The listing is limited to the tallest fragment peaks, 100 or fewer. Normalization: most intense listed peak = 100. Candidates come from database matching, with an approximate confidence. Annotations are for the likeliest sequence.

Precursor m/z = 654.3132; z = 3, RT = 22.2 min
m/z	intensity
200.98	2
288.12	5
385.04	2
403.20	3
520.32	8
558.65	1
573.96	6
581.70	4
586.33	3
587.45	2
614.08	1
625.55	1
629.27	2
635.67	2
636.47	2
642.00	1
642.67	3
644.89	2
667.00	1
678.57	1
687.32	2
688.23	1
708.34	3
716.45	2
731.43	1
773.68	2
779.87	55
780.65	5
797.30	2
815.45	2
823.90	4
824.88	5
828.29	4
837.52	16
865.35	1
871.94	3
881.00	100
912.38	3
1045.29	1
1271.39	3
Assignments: 716.45 -> y6, 520.32 -> y14 3+, 881.00 -> y16 2+, 200.98 -> b2, 871.94 -> y16-H2O 2+, 779.87 -> y14 2+ or b15 2+, 837.52 -> y15 2+ or b16 2+
Rank 1: SLSDPEGEPHPVPESDLR (confidence 99%)
Mods: none | Calculated mass: 1959.9174 Da | Mass error: +0.2 ppm | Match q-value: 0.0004 | Measured neutral mass: 1959.918 Da

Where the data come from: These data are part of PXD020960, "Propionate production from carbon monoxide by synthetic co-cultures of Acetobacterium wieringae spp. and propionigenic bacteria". Species listed for the study: Acetobacterium wieringae and Anaerotignum neopropionicum DSM 3847. Protease: trypsin. The instrument in this experiment was LTQ Orbitrap; ions were fragmented by CID. The fragment scans are low resolution (about ±0.5 m/z).